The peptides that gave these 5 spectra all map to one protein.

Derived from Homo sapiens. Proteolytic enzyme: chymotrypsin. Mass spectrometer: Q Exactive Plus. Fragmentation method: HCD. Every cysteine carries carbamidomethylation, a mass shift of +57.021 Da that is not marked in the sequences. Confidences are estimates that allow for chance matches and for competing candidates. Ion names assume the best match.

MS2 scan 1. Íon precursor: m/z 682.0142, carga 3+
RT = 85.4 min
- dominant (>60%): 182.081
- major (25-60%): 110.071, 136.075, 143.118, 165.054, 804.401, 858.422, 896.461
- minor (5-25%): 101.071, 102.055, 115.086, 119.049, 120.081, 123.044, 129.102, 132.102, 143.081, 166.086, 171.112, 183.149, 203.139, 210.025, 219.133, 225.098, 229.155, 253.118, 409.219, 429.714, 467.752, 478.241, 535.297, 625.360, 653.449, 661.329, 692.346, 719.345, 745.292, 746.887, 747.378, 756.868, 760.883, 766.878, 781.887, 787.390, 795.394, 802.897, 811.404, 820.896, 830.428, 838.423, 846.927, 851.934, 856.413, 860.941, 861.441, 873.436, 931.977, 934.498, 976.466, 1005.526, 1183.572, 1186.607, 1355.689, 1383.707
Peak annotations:
m/z 101.071: immonium Q
m/z 110.071: immonium H
m/z 115.086: int(AA-CO)
m/z 136.075: immonium Y
m/z 143.081: int(AA)
m/z 143.118: a2
m/z 171.112: b2
m/z 182.081: y1
m/z 225.098: int(HS)
m/z 253.118: y2
m/z 409.219: int(HSLA)
m/z 429.714: b8++
m/z 478.241: b9++
m/z 661.329: y6
m/z 692.346: b13++
m/z 760.883: b14++
m/z 787.390: b7
m/z 795.394: b15-H2O++
m/z 804.401: b15++
m/z 830.428: a8
m/z 851.934: b16-H2O++
m/z 858.422: b8
m/z 860.941: b16++
m/z 861.441: y8
m/z 873.436: y16++
m/z 896.461: b17++
m/z 931.977: b18++
m/z 976.466: y9
m/z 1183.572: b11
m/z 1186.607: y11
m/z 1383.707: b13
Candidate: GLQCTRAAPLDSIHSLAAY
Probability correct: 0.99

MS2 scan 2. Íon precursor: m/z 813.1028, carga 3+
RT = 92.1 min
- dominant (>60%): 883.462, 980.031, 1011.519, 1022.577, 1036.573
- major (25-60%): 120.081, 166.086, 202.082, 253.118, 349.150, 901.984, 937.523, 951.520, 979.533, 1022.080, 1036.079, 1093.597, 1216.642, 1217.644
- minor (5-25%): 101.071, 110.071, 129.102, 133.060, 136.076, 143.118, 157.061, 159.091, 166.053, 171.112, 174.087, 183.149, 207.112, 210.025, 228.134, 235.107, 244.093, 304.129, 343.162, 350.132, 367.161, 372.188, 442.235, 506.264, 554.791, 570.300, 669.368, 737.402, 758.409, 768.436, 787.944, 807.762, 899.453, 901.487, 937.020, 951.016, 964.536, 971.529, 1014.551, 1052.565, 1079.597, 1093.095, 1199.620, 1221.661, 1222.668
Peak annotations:
m/z 101.071: immonium Q
m/z 120.081: immonium F
m/z 143.118: int(GI-CO)
m/z 166.086: y1
m/z 171.112: int(GI)
m/z 174.087: int(NS-CO)
m/z 202.082: int(NS)
m/z 228.134: int(QV)
m/z 235.107: y2-H2O
m/z 244.093: int(DQ)
m/z 253.118: y2
m/z 343.162: int(VDQ)
m/z 349.150: y3-H2O
m/z 350.132: y3-NH3
m/z 367.161: y3
m/z 372.188: int(GINS)
m/z 506.264: b9++
m/z 554.791: b10++
m/z 570.300: b5
m/z 669.368: b6
m/z 768.436: b7
m/z 883.462: b8
m/z 901.487: b17++
m/z 901.984: b17++ 13C
m/z 951.016: b18++
m/z 951.520: b18++ 13C
m/z 979.533: b19++
m/z 980.031: b19++ 13C
m/z 1011.519: b9
m/z 1036.079: b20++
m/z 1093.095: b21++
m/z 1199.620: y12-NH3
m/z 1216.642: y12
m/z 1217.644: y12 13C
m/z 1221.661: b11
m/z 1222.668: b11 13C
Candidate: DGRLQVVDQPLPVRGGNVGINSF
Probability correct: 0.99

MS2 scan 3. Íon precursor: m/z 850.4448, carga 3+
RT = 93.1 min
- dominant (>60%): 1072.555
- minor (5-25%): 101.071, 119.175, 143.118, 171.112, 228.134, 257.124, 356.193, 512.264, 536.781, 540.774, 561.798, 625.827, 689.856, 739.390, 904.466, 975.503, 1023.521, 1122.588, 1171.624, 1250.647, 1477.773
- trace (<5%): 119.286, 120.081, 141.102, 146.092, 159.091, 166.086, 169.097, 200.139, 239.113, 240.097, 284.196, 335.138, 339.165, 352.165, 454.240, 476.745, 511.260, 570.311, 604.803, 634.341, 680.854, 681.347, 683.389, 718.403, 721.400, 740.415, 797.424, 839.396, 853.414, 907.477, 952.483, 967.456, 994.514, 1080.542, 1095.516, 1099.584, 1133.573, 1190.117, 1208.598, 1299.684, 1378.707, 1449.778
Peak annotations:
m/z 101.071: immonium Q
m/z 120.081: immonium F
m/z 141.102: int(PA-CO)
m/z 143.118: a2
m/z 159.091: immonium W
m/z 166.086: y1
m/z 169.097: int(PA)
m/z 171.112: b2
m/z 200.139: int(VQ-CO)
m/z 228.134: int(VQ)
m/z 257.124: int(QQ)
m/z 284.196: b3
m/z 352.165: y2
m/z 356.193: int(VQQ)
m/z 511.260: int(PAGER)
m/z 512.264: b11++
m/z 536.781: y9++
m/z 561.798: b12++
m/z 625.827: b13++
m/z 680.854: b14-H2O++
m/z 681.347: b14-NH3++
m/z 683.389: b7
m/z 689.856: b14++
m/z 718.403: y5
m/z 739.390: b15++
m/z 797.424: b9
m/z 904.466: y7
m/z 975.503: y8
m/z 994.514: b20++
m/z 1023.521: b11
m/z 1072.555: y9
m/z 1099.584: b22++
m/z 1122.588: b12
m/z 1133.573: y21++
m/z 1171.624: y10
m/z 1190.117: y22++
m/z 1250.647: b13
m/z 1299.684: y11
m/z 1378.707: b14
m/z 1449.778: a15
m/z 1477.773: b15
Candidate: AVLGGERGGPEVQQVPAGERPLWF
Probability correct: 0.99

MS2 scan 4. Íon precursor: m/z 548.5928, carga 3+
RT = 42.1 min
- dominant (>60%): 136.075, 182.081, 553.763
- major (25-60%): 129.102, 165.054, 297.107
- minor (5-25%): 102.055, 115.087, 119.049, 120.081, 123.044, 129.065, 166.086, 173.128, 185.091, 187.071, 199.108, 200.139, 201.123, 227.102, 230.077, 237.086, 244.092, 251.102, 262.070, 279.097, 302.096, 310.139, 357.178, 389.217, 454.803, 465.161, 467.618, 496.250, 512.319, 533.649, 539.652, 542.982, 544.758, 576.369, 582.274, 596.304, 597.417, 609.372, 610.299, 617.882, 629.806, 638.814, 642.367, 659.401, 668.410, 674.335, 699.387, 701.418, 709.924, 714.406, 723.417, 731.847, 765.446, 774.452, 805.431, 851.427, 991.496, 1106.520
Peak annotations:
m/z 102.055: immonium E
m/z 129.065: int(GA)
m/z 136.075: immonium Y
m/z 182.081: y1
m/z 187.071: int(GE)
m/z 200.139: int(AK)
m/z 244.092: int(GAD)
m/z 279.097: y2-H2O
m/z 297.107: y2
m/z 302.096: int(GED)
m/z 357.178: int(DLGA)
m/z 465.161: int(YGED)
m/z 496.250: b10++
m/z 544.758: b11-H2O++
m/z 553.763: b11++
m/z 610.299: b12++
m/z 629.806: b13-H2O++
m/z 638.814: b13++
m/z 642.367: b7
m/z 674.335: b14++
m/z 731.847: b15++
m/z 805.431: b8
m/z 991.496: b10
m/z 1106.520: b11
Candidate: RAKTGGAYGEDLGADY
Probability correct: 0.99

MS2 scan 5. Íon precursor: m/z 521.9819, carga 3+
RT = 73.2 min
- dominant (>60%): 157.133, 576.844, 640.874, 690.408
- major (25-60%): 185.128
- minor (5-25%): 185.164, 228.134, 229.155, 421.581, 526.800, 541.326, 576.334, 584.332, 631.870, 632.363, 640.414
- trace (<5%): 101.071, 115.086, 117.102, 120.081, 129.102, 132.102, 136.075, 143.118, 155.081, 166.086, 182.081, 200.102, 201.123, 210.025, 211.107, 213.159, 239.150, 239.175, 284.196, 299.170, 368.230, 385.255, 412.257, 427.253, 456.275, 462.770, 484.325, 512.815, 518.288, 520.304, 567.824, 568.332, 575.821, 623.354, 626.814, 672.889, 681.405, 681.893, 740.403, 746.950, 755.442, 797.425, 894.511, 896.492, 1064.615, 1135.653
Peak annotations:
m/z 101.071: immonium Q
m/z 132.102: y1
m/z 157.133: a2
m/z 185.128: b2
m/z 185.164: int(LV-CO)
m/z 200.102: int(QA)
m/z 213.159: int(LV)
m/z 228.134: int(VQ)
m/z 229.155: y2
m/z 284.196: b3
m/z 299.170: int(VQA)
m/z 368.230: y3-NH3
m/z 385.255: y3
m/z 412.257: b4
m/z 456.275: y8++
m/z 462.770: b9++
m/z 484.325: y4
m/z 512.815: y9++
m/z 541.326: y10++
m/z 568.332: y11-NH3++
m/z 576.844: y11++
m/z 631.870: y12-H2O++
m/z 632.363: y12-NH3++
m/z 640.414: y6
m/z 640.874: y12++
m/z 681.405: y13-H2O++
m/z 681.893: y13-NH3++
m/z 690.408: y13++
m/z 746.950: y14++
m/z 755.442: y7
m/z 894.511: y8-NH3
m/z 1064.615: y10-NH3
m/z 1135.653: y11-NH3
Candidate: ALVQAGIRDGVVRPL
Probability correct: 0.99

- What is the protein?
  Fatty acid synthase (FASN, P49327).